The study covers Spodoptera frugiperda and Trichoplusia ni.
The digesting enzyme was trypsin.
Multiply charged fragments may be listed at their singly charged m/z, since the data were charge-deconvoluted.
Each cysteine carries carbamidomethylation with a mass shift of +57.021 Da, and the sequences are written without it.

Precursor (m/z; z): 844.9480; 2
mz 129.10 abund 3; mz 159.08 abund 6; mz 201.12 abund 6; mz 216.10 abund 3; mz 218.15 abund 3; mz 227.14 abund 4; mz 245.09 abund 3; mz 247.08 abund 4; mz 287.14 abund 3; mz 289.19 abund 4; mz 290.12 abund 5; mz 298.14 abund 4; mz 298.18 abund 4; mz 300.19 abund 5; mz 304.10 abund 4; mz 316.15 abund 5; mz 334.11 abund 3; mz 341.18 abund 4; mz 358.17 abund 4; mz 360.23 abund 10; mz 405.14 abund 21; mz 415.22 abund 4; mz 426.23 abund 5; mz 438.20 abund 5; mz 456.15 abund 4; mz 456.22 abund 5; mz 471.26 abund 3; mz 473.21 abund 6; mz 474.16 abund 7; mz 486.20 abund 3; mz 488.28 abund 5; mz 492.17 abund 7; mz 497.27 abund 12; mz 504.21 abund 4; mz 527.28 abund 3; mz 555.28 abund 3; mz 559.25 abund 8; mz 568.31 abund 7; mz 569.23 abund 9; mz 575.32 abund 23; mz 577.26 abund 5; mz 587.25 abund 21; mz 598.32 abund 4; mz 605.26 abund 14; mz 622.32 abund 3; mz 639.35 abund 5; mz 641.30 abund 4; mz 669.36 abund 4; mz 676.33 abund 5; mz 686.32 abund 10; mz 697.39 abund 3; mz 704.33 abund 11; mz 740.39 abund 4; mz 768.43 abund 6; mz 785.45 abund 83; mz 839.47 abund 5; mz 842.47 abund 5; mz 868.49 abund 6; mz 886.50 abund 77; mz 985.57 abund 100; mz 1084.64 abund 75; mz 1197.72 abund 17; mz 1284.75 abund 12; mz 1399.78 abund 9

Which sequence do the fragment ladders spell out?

The precursor's neutral mass is 1687.881 Da, given m/z 844.9480 and charge 2+.

Starting from water plus a proton (19.018), the y series reads from the C-terminus:
y2 218.15: +199.13 = tentatively A + K, order unknown
y3 289.19: +71.04 = A
y4 360.23: +71.04 = A
y5 488.28: +128.05 = Q
y6 575.32: +87.04 = S
y8 785.45: +210.13 = tentatively L/I + P, order unknown
y9 886.50: +101.05 = T
y10 985.57: +99.07 = V
y11 1084.64: +99.07 = V
y12 1197.72: +113.08 = L/I
y13 1284.75: +87.03 = S
y14 1399.78: +115.03 = D
Last y -> MH+ (whole peptide): 289.11 = an open gap

The b series goes from the N-terminus, and its starting value is a proton (1.007):
b2 159.08: +158.07 = tentatively A + S, or G + T, order unknown
b3 290.12: +131.04 = M
b4 405.14: +115.02 = D
b5 492.17: +87.03 = S
b6 605.26: +113.09 = L/I
b7 704.33: +99.07 = V

Putting the steps together: [158.07 Da]MDSLVVT[210.13 Da]SQAA[199.13 Da]. This is not a full sequence. Each L may be isoleucine.

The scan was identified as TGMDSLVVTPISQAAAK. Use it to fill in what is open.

- TG: calculated 158.069, observed 158.07
- PI: calculated 210.137, observed 210.13
- AK: calculated 199.132, observed 199.13
Calculated mass 1687.881 Da; observed 1687.881 Da.

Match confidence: 99%
Ions assigned: 985.57 [y10] | 785.45 [y8] | 886.50 [y9] | 1084.64 [y11] | 575.32 [y6] | 587.25 [b6-H2O] | 405.14 [b4] | 1197.72 [y12] | 605.26 [b6] | 1284.75 [y13] | 497.27 [PISQA internal] | 704.33 [b7] | 686.32 [b7-H2O] | 360.23 [y4] | 1399.78 [y14] | 568.31 [PISQAA internal] | 492.17 [b5] | 159.08 [b2] | 201.12 [y2-NH3] | 868.49 [y9-H2O] | 768.43 [y8-NH3] | 290.12 [b3] | 426.23 [PISQ internal] | 488.28 [y5] | 676.33 [a7] | 300.19 [SLV internal] | 316.15 [DSL internal] | 298.18 [VTP internal] | 304.10 [GMD internal] | 247.08 [MD internal] | 289.19 [y3] | 298.14 [DSL-H2O internal] | 415.22 [DSLV internal] | 358.17 [SQAA internal] | 129.10 [y1-H2O] | 287.14 [SQA internal] | 218.15 [y2] | 334.11 [MDS internal] | 216.10 [SQ internal] | 471.26 [y5-NH3]